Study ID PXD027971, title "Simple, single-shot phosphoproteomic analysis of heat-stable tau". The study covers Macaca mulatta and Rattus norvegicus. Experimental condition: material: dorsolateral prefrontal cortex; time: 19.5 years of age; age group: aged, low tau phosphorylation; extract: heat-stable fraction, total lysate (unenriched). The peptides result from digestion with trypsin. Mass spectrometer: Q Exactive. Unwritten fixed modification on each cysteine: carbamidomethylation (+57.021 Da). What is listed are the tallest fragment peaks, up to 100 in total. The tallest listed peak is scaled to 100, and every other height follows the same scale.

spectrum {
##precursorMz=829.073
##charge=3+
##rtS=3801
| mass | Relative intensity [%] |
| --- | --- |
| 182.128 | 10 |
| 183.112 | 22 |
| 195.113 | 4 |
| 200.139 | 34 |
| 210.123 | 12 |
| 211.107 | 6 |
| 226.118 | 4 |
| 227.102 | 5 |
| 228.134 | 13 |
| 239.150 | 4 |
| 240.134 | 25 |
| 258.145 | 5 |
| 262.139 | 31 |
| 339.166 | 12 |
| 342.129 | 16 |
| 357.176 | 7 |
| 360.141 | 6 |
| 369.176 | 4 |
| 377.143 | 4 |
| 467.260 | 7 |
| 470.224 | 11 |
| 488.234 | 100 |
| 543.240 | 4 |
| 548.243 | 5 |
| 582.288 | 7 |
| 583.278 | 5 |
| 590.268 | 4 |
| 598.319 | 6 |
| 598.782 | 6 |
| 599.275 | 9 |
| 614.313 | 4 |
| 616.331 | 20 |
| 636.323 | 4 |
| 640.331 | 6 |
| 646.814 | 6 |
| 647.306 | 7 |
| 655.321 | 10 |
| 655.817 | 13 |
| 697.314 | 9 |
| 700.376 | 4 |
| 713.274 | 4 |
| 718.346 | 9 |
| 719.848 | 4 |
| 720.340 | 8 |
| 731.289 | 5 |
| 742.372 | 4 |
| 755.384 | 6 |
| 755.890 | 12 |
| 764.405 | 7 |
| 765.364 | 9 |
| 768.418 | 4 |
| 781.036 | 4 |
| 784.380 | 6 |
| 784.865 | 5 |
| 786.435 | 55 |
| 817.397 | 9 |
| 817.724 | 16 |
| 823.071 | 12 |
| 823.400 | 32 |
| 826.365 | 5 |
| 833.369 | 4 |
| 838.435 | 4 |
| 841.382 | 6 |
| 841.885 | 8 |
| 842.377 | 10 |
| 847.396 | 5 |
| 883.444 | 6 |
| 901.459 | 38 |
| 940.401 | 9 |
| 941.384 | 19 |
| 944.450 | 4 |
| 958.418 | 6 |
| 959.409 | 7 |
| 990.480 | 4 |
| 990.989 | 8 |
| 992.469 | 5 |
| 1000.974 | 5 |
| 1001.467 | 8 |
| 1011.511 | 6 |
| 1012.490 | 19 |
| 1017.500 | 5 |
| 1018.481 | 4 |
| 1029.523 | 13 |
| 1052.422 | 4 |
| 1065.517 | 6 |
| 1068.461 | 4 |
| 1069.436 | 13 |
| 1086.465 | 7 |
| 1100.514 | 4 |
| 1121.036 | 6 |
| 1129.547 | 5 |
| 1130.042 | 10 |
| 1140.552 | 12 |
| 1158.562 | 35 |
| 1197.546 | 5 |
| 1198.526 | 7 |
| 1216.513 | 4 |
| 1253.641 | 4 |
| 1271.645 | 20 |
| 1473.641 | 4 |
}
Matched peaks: [(262.139, "y2 +DK"), (488.234, "y4 +PE"), (616.331, "y5 +K"), (786.435, "y7 +GI"), (901.459, "y8 +D"), (1029.523, "y9 +Q"), (1158.562, "y10 +E"), (1271.645, "y11 +I"), (636.323, "y11^2"), (700.376, "y12^2 +K"), (764.405, "y13^2 +Q"), (1000.974, "y17^2"), (1129.547, "y19^2 +EK"), (228.134, "b2 +QV"), (357.176, "b3 +E"), (958.418, "b8"), (1086.465, "b9 +Q"), (470.224, "y4-H2O"), (598.319, "y5-H2O"), (768.418, "y7-H2O"), (883.444, "y8-H2O"), (1011.511, "y9-H2O"), (1012.490, "y9-NH3"), (1140.552, "y10-H2O"), (1253.641, "y11-H2O"), (755.890, "y13-NH3^2"), (992.469, "y17-NH3^2"), (1121.036, "y19-NH3^2"), (210.123, "b2-H2O"), (211.107, "b2-NH3"), (339.166, "b3-H2O"), (467.260, "b4-H2O"), (582.288, "b5-NH3"), (697.314, "b6-NH3"), (826.365, "b7-NH3"), (940.401, "b8-H2O"), (941.384, "b8-NH3"), (1068.461, "b9-H2O"), (1069.436, "b9-NH3"), (1197.546, "b10-NH3"), (598.782, "b10-H2O^2"), (599.275, "b10-NH3^2"), (655.321, "b11-H2O^2"), (655.817, "b11-NH3^2"), (719.848, "b12-H2O^2"), (720.340, "b12-NH3^2"), (841.382, "b14-H2O^2"), (841.885, "b14-NH3^2"), (990.480, "b17-H2O^2"), (990.989, "b17-NH3^2"), (200.139, "a2"), (823.071, "parent-H2O^3"), (823.400, "parent-NH3^3"), (227.102, "internal-PE"), (240.134, "internal-EK-H2O"), (258.145, "internal-EK"), (342.129, "internal-PED"), (1130.042, "y19^2 M+1")]
Peptide call: QVEKNDEDQKIEQDGIKPEDK (confident)
Modifications: none; Formula: C103H169N29O42; Matched intensity: 76%; Cleavages seen: 13 of 20; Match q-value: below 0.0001; Precursor neutral mass: 2484.197 Da; Residues the ladder does not order: Q1-V2, N5-D8, G15-I16, P18-E19, D20-K21